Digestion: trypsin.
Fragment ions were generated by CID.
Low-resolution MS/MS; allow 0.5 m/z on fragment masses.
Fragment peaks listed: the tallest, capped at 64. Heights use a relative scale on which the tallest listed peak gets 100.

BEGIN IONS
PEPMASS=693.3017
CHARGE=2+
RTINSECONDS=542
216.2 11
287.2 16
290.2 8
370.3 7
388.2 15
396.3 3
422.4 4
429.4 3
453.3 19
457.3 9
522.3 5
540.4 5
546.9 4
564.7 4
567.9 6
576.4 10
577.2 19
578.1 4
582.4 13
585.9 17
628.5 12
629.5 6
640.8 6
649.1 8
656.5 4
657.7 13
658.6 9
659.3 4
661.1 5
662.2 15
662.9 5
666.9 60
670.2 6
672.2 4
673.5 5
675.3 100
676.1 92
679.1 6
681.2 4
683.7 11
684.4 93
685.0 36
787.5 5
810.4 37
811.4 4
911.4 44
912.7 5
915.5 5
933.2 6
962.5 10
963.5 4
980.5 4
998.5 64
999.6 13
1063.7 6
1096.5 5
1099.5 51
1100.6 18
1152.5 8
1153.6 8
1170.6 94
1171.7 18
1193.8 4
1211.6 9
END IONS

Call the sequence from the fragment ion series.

The precursor at m/z 693.3017 with charge 2+ has a neutral mass of 1384.589 Da.

In the y series, reading runs from the C-terminus and begins at water plus a proton (19.018):
y2 290.2: +271.2 = possibly D + R (order not shown)
y3 453.3: +163.1 = Y
y4 582.4: +129.1 = E
y6 810.4: +228.0 = possibly D + L/I, or E + V, or M + P, or N + N (order not shown)
y7 911.4: +101.0 = T
y8 998.5: +87.1 = S
y9 1099.5: +101.0 = T
y10 1170.6: +71.1 = A
Mass difference, last y ion to MH+: 215.0 = possibly K/Q + S, or N + T (order not shown)

b series, reading in from the N-terminus, initial value a proton (1.007):
b2 216.2: +215.2 = possibly K/Q + S, or N + T (order not shown)
b3 287.2: +71.0 = A
b4 388.2: +101.0 = T
b6 576.4: +188.2 = possibly G + M, or S + T (order not shown)
b? 1096.5: +520.1 = a gap of unknown composition
b? 1211.6: +115.1 = D
Spacing between the final b ion and MH+ minus water: 156.0 = R

These steps get as far as (215.2 Da)ATST(228.0 Da)EYDR, leaving the gaps open.

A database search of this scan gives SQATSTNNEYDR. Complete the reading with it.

SQ weighs 215.091, for the gap of 215.2.
NN weighs 228.086, for the gap of 228.0.
The whole peptide comes to 1384.586 Da, against 1384.589 measured.

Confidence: almost certain
Marked peaks: y10 = 1170.6, p-H2O++ = 684.4, y8 = 998.5, y9 = 1099.5, y7 = 911.4, y6 = 810.4, y3 = 453.3, y10 M+1 = 1171.7, y9 M+1 = 1100.6, y10++ = 585.9, b3 = 287.2, b4 = 388.2, y4 = 582.4, y8 M+1 = 999.6, b2 = 216.2, b6 = 576.4, b11 = 1211.6, b5-H2O = 457.3, y2 = 290.2, y10-NH3 = 1153.6, y10-H2O = 1152.5, b4-H2O = 370.3, b9-H2O = 915.5, b8-NH3 = 787.5, b10 = 1096.5, y6 M+1 = 811.4, y8-H2O = 980.5